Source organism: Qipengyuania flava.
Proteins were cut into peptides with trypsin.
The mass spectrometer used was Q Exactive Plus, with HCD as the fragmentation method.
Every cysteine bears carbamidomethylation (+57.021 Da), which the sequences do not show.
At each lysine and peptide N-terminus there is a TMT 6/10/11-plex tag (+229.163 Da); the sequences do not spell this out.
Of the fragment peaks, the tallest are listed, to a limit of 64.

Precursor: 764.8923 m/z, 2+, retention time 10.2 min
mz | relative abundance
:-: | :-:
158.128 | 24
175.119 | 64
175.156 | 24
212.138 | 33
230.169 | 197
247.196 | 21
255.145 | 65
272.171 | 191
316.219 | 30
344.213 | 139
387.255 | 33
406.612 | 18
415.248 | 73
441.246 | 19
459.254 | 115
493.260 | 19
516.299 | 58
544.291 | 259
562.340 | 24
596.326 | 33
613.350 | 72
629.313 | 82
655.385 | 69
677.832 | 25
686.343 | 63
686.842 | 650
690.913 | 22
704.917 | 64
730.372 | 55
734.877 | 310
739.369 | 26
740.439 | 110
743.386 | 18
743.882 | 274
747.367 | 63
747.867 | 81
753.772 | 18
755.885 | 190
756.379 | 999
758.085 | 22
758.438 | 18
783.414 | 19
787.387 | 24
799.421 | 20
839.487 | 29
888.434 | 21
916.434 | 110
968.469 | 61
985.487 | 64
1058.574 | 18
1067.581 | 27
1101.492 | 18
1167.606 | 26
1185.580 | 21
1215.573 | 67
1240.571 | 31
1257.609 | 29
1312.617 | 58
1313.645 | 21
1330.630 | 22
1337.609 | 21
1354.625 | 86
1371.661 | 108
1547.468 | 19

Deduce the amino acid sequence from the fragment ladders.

The precursor ion (m/z 764.8923, charge 2+) has a neutral mass of 1527.770 Da.

y series, C-terminal end first, starting from the mass of water plus a proton (19.018):
y1 175.119: +156.101 = R
y2 272.171: +97.052 = P
y? 613.350: +341.179 = unidentified residues
y? 799.421: +186.071 = possibly W, or A + D, or E + G
y? 985.487: +186.066 = W
y? 1185.580: +200.093 = possibly A + E
Last y -> MH+ (whole peptide): 343.20 = N with the terminal +229.16

Starting from a proton (1.007), the b series reads from the N-terminus:
b1 344.213: +343.206 = N with the terminal +229.16
b2 415.248: +71.035 = A
b3 544.291: +129.043 = E
b4 730.372: +186.081 = W
b5 787.387: +57.015 = G
b6 916.434: +129.047 = E
b? 1257.609: +341.175 = unidentified residues
MH+ minus water minus the last b ion: 253.16 = possibly P + R

Sequence with mass gaps: NAEWGE[341.175 Da]PR.

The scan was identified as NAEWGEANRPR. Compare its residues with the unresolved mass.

341.175: ANR, 341.181 by calculation
Peptide mass: 1527.775 Da (calculated).

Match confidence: firm
Fragment matches:
175.119  y1
230.169  cleaved tag
255.145  y2-NH3
272.171  y2
316.219  a1
344.213  b1
387.255  a2
415.248  b2
493.260  y8++
516.299  a3
544.291  b3
596.326  y5-NH3
613.350  y5
629.313  b9++
677.832  b10++
730.372  b4
755.885  prec-H2O++
756.379  prec-NH3++
787.387  b5
799.421  y7
888.434  a6
916.434  b6
968.469  y8-NH3
985.487  y8
1185.580  y10
1240.571  b9-NH3
1257.609  b9